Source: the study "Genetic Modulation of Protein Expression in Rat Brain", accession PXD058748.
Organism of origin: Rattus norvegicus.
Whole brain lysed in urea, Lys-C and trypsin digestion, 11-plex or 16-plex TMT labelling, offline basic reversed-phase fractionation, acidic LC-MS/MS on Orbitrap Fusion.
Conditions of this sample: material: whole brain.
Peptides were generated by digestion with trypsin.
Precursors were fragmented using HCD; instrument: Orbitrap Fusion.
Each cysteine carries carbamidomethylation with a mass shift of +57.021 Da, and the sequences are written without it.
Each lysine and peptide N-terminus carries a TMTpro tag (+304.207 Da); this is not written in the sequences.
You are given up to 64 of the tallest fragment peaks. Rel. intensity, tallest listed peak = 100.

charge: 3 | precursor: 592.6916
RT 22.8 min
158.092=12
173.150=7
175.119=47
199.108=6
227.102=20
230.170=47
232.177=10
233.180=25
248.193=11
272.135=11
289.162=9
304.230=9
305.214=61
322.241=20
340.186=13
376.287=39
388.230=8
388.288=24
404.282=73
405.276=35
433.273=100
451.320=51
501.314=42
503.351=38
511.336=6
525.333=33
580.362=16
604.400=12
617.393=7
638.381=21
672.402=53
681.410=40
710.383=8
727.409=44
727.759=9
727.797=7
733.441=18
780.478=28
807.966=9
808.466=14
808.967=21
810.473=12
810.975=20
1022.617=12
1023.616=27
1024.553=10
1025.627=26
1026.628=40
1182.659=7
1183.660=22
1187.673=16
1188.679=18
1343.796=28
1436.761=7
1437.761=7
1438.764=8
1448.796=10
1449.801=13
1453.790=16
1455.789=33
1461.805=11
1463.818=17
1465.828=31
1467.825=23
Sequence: QPSKPEIVNR
Chance of being right: 99%
Close rivals: nothing close
Monoisotopic mass: 1775.0551 Da; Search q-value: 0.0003; From protein: CD166 antigen (Alcam, O35112); Location: 133-142; Precursor neutral mass: 1775.053 Da
Fragment annotation: 175.119 [y1]; 289.162 [y2]; 388.230 [y3]; 501.314 [y4]; 727.409 [y6]; 580.362 [y7++]; 1343.796 [y9]; 672.402 [y9++]; 433.273 [b1]; 525.333 [b4++]; 638.381 [b6++]; 158.092 [y1-NH3]; 272.135 [y2-NH3]; 710.383 [y6-NH3]; 405.276 [a1]; 340.186 [internal PEI]; 617.393 [internal PSK]; 305.214 [intact tag]